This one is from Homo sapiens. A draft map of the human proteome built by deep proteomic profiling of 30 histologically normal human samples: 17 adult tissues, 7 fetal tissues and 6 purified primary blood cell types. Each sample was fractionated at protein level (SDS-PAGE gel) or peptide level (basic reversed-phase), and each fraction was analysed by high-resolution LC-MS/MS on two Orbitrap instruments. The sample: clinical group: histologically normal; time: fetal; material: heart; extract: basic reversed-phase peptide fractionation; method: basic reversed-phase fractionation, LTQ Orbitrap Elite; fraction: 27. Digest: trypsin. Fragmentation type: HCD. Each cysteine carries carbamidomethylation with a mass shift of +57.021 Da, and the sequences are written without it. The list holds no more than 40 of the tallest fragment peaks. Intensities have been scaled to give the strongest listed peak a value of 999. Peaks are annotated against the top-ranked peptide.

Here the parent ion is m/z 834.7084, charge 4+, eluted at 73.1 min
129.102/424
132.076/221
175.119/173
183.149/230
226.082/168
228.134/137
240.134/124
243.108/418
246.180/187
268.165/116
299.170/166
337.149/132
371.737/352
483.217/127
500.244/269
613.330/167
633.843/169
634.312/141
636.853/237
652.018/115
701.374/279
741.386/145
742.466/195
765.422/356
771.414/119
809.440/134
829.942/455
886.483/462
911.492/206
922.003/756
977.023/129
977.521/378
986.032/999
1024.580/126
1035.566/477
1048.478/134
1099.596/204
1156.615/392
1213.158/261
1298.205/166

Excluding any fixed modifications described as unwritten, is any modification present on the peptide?
No modification to report.

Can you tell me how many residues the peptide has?
The peptide is 30 residues long.

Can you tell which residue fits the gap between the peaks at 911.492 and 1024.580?
The separation is 113.088, consistent with leucine or isoleucine (L/I) at residue mass 113.084.

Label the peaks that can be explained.
y1 +R (175.12); y6 (742.47); y6++ (371.74); y12++ (636.85); y13++ +E (701.37); y14++ +K (765.42); y15++ +E (829.94); y16++ +L (886.48); y17++ +A (922.00); y18++ +Q (986.03); y19++ +V (1035.57); y20++ +Q (1099.60); y21++ +N (1156.62); y21+++ (771.41); y22++ +L (1213.16); y24++ +GL (1298.21); b2 +NQ (243.11); b4 +KE (500.24); b5 +L (613.33); b6 +Q (741.39); b8 +GL (911.49); b9 +L (1024.58); b11++ +NQ (633.84); y18-H2O++ (977.02); y18-NH3++ (977.52); b2-NH3 (226.08); b4-NH3 (483.22); int LN (228.13); int LQG (299.17)

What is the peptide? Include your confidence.
NQKELQGLLNQVQALEKEAASSVDVQALRR
Assignment confidence: very high, 99%

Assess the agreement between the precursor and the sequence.
Theoretical m/z = 834.7062, thus error = +2.6 ppm.